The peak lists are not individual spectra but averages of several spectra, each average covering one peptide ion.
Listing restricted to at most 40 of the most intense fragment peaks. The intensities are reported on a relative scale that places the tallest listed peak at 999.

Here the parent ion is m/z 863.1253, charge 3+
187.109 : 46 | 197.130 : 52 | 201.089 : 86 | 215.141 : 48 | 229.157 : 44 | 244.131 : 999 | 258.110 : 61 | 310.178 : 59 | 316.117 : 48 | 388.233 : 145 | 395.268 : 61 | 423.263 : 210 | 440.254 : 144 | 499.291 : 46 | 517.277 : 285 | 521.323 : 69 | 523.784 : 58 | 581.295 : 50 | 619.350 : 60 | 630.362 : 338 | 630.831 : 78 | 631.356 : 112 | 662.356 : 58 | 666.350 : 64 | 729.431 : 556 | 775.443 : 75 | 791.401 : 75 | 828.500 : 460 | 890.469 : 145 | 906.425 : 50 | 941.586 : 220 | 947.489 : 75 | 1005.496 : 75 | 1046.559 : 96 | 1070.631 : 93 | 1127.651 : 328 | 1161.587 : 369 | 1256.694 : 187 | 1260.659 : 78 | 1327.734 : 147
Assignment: [Carbamyl]-LVKDYLDGVDVAEGELVVLENVR - confident
Modifications: carbamylation on the N-terminus | Formula: C114H187N29O39 | Explained intensity: 84% | Bond coverage: 17 of 22 | Protein match: Phosphoglycerate kinase (pgk, P0A799)
Explained peaks:
| m/z | ion |
|---|---|
| 244.131 | int. KD |
| 729.431 | y6 |
| 828.500 | y7 |
| 1161.587 | b10 |
| 630.362 | y5 |
| 1127.651 | y10 |
| 517.277 | y4 |
| 941.586 | y8 |
| 1256.694 | y11 |
| 1327.734 | y12 |
| 388.233 | y3 |
| 890.469 | b7 |
| 631.356 | y5 isotope |
| 1046.559 | b9 |
| 1070.631 | y9 |
| 201.089 | int. AE |
| 630.831 | b11 2+ |
| 1260.659 | b11 |
| 775.443 | b6 |
| 947.489 | b8 |
| 666.350 | b12 2+ |
| 258.110 | int. AEG |
| 523.784 | b9 2+ |
| 662.356 | b5 |
| 581.295 | b10 2+ |
| 316.117 | int. EGE |
| 499.291 | b4 |

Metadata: Species: Escherichia coli. Which fragmentation method? HCD.